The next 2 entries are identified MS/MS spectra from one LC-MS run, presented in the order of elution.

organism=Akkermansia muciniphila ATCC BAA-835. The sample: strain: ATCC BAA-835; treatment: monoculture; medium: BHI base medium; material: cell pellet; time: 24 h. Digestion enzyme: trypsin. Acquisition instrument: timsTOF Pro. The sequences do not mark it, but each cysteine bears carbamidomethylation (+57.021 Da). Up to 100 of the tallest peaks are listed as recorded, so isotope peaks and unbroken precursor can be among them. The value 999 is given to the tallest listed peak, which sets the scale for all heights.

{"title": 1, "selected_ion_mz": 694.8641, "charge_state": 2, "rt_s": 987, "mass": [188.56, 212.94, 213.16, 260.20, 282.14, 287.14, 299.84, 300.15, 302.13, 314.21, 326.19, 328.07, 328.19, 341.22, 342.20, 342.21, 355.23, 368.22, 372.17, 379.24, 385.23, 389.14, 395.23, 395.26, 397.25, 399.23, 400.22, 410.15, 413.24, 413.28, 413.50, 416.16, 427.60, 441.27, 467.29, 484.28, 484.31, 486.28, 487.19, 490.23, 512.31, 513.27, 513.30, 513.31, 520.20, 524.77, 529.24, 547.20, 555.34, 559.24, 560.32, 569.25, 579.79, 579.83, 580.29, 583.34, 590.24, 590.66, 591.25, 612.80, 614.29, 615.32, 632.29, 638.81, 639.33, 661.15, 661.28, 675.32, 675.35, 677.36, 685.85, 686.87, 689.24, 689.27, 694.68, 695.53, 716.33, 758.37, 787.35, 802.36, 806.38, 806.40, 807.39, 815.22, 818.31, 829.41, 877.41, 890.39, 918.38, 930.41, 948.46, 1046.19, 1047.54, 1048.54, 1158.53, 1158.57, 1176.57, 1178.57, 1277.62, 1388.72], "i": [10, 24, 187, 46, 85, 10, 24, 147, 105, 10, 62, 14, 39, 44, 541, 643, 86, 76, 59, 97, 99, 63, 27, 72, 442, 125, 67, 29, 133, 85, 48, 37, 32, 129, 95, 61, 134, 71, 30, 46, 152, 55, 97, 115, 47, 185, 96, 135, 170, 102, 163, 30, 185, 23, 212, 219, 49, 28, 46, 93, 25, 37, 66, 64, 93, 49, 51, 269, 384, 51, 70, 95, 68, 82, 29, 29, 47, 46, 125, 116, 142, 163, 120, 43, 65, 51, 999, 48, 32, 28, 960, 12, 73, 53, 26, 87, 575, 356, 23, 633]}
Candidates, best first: {"LVEVAAMDYHLK": "firm"}
Precursor error: -2.4 ppm
Residues whose order the peaks leave open: L1-V2, H10-K12
Peaks accounted for: b2 = 213.16; EVA-H2O internal = 282.14; EVA internal = 300.15; a3 = 314.21; VEV internal = 328.19; b3 = 342.21; y3-H2O = 379.24; y3 = 397.25; DYH internal = 416.16; b4 = 441.27; a5 = 484.31; b5 = 512.31; DYHL internal = 529.24; y4 = 560.32; y10-H2O^2 = 579.79; y10-NH3^2 = 580.29; b6 = 583.34; b11-H2O^2 = 612.80; y5 = 675.35; precursor-H2O^2 = 685.85; y6 = 806.38; b8 = 829.41; y7 = 877.41; y8 = 948.46; y9 = 1047.54; y9 13C = 1048.54; y10-H2O = 1158.57; y10 = 1176.57; precursor = 1388.72

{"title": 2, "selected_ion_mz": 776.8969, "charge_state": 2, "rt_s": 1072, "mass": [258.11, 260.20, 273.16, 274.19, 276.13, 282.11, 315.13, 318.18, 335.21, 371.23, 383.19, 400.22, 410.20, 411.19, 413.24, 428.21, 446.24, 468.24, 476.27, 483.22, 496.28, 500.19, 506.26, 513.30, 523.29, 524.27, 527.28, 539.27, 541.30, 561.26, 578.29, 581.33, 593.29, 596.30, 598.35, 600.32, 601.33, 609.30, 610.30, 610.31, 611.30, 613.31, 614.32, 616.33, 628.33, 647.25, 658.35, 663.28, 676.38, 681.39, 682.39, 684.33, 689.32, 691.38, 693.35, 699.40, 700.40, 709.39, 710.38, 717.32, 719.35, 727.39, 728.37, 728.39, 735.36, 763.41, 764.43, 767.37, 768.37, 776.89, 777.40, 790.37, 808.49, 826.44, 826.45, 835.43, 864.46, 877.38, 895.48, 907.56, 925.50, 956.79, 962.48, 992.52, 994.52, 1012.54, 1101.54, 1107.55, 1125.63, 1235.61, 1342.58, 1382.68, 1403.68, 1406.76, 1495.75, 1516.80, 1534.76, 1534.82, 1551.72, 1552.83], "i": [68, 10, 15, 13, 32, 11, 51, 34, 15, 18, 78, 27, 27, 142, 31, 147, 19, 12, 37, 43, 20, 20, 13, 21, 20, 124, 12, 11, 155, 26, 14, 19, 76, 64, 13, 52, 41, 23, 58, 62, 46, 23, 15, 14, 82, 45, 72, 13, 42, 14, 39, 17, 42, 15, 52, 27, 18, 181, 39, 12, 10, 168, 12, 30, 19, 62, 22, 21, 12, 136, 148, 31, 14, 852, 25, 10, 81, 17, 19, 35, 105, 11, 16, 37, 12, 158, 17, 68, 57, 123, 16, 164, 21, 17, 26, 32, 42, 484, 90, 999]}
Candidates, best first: {"GLFQDQTSSLSEIK": "good"}
Precursor error: +0.8 ppm
Residues whose order the peaks leave open: S9-L10, S11-E12, I13-K14
Peaks accounted for: y2 = 260.20; b3 = 318.18; y3-H2O = 371.23; b4 = 446.24; y4 = 476.27; b5 = 561.26; y11-H2O^2 = 609.30; y6 = 676.38; b6 = 689.32; y7 = 763.41; b7 = 790.37; y8 = 864.46; y9 = 992.52; y10 = 1107.55; y11 = 1235.61; y12 = 1382.68; y13 = 1495.75
Looks chimeric with: QEGLLSVPAGPETVR [z=2] - b2 = 258.11; b3 = 315.13; b4 = 428.21; b5 = 541.30; y5 = 601.33; b6 = 628.33; y6 = 658.35; b7 = 727.39; y8 = 826.44; y9 = 925.50; y10 = 1012.54; y11 = 1125.63